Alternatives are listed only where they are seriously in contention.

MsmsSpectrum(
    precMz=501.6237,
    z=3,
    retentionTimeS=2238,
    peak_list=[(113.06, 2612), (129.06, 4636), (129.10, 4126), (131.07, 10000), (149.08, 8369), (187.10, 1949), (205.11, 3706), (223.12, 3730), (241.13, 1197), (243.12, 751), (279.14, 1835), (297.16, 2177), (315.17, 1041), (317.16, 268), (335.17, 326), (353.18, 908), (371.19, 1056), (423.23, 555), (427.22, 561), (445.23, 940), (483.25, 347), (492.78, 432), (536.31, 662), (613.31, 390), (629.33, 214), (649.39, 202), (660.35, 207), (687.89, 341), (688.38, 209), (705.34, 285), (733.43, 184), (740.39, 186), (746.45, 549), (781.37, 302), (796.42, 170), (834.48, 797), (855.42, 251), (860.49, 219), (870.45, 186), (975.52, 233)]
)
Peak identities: y3 at 423.23; y4 at 536.31; y5 at 649.39; y6 at 746.45; y7 at 860.49; y8 at 975.52; y12++ at 687.89; y1-H2O at 129.10; b7-NH3 at 740.39
Match: KTGIKDNPLIFEK
Conf.: strong
Alternative assignments: -
Elemental formula: C69H115N17O20 | Precursor mass error: -0.8 ppm | Explained intensity: 12% | Bonds covered: 7 of 12 | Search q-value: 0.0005 | Species: Plasmodium falciparum | Precursor neutral mass: 1501.849 Da | Stretches of unproven order: T2-K5, F11-K13

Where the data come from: The sample was obtained from Plasmodium falciparum 3D7. Sample details: strain: 3D7. Proteins were cut into peptides with trypsin. Recorded with HCD fragmentation (instrument: Q Exactive HF-X).